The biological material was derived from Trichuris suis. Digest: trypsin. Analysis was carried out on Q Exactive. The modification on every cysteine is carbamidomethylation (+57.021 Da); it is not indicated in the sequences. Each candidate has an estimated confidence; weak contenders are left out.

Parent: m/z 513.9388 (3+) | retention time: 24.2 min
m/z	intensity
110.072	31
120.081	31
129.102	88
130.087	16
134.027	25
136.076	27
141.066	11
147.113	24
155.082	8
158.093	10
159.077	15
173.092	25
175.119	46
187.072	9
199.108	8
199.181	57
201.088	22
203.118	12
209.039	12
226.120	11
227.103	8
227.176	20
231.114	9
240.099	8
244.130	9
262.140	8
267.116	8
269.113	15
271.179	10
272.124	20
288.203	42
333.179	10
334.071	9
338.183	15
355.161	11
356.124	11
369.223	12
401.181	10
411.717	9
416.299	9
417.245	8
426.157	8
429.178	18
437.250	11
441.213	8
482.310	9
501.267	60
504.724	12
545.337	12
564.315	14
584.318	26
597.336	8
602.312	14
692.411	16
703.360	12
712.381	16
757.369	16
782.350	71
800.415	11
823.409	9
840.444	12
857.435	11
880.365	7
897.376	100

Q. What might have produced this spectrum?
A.
#1 IIAEAANGPTTPAADK, probability 99%

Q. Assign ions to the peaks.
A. 129.102: y1-H2O, 501.267: y5, 199.181: a2, 147.113: y1, 272.124: int(AEA), 227.176: b2, 130.087: y1-NH3, 602.312: y6, 703.360: y7, 800.415: y8, 857.435: y9, 355.161: int(PAAD), 333.179: y3, 244.130: y2-H2O, 262.140: y2
Probably mixed in: TAVCDIPPR/2 at m/z 514.76, with 173.092: b2, 175.119: y1, 369.223: y3, 482.310: y4, 597.336: y5, 757.369: y6